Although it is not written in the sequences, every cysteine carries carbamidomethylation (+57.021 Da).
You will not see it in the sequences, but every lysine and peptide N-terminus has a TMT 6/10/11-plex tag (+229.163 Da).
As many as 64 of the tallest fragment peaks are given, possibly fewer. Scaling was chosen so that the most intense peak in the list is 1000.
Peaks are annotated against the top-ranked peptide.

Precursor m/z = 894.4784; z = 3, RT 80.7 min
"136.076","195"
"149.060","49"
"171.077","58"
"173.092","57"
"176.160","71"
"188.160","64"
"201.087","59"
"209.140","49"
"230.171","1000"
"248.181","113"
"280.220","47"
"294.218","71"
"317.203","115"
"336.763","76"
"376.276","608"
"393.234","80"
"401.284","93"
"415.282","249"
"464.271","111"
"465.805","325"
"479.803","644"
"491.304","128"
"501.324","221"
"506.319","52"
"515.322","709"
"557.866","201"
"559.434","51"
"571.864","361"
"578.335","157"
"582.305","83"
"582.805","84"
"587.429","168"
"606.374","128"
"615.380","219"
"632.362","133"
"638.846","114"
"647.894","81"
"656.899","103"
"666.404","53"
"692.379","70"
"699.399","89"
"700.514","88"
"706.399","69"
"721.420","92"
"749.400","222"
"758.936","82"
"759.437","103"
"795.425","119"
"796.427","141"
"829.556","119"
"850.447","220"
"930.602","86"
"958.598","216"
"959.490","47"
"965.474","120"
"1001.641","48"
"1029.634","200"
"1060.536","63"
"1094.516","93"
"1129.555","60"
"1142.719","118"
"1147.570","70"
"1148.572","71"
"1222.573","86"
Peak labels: int EA-CO at 173.09; int EA at 201.09; whole tag at 230.17; b1++ at 294.22; y1 at 376.28; b3++ at 415.28; b4++ at 479.80; y2 at 491.30; b5-H2O++ at 506.32; b5++ at 515.32; a1 at 559.43; b6++ at 571.86; y3 at 578.34; b1 at 587.43; b7-H2O++ at 606.37; b7++ at 615.38; b8-H2O++ at 656.90; y4 at 692.38; b2 at 700.51; b9-H2O++ at 721.42; y5 at 749.40; b10++ at 758.94; b10++ M+1 at 759.44; b3 at 829.56; y6 at 850.45; a4 at 930.60; b4 at 958.60; y7 at 965.47; a5 at 1001.64; b5 at 1029.63; y8 at 1094.52; b6 at 1142.72; y10 at 1222.57
Likeliest peptide: KLEEALSTEGAEDTGNSDK
Match confidence: firm
Chemical formula: C104[13C]12H192N25[15N]3O43
Monoisotopic mass: 2680.4012 Da
Mass error: +4.5 ppm

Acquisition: Biological source: Mus musculus. The sample: material: spinal cord, Triton X-100 insoluble fraction; extract: 0.5% Triton X-100 insoluble fraction. Protein cleavage by trypsin. The instrument was Orbitrap Fusion Lumos.